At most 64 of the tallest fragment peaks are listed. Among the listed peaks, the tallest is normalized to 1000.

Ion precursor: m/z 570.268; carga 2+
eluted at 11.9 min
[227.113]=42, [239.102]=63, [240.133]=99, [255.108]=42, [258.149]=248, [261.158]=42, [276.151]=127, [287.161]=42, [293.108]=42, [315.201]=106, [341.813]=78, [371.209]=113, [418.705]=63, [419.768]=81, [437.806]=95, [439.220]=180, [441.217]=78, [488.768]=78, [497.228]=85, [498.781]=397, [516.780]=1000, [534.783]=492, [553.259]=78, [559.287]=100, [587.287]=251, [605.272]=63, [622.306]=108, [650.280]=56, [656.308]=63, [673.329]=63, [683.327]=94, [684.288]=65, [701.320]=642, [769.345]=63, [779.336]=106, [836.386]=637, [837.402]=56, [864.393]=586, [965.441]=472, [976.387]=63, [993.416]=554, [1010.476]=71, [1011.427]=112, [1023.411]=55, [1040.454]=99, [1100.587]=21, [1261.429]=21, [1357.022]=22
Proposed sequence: VDRSENYEK (confidence 99%)
Molecular formula: C47H74N14O19 | Backbone bonds with an ion: 6 of 8 | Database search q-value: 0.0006 | Measured neutral mass: 1138.521 Da | Residues whose order the peaks leave open: D2-R3, S4-E5
Assigned peaks:
701.32  b6
836.39  a7
864.39  b7
993.42  b8
587.29  b5
258.15  y2-18
439.22  y3
276.15  y2
371.21  b3
559.29  a5
1040.45  y8
441.22  b4-17
553.26  y4
684.29  b6-17
673.33  a6
769.35  y6
976.39  b8-17

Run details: The sample was prepared from Oncorhynchus mykiss. Recorded for this sample: material: posterior intestinal mucosa; treatment: mock exposure (sterile tryptic soya broth); time: 3 days post exposure; extract: FASP tryptic digest. The digestion used trypsin. Acquisition instrument: TripleTOF 5600.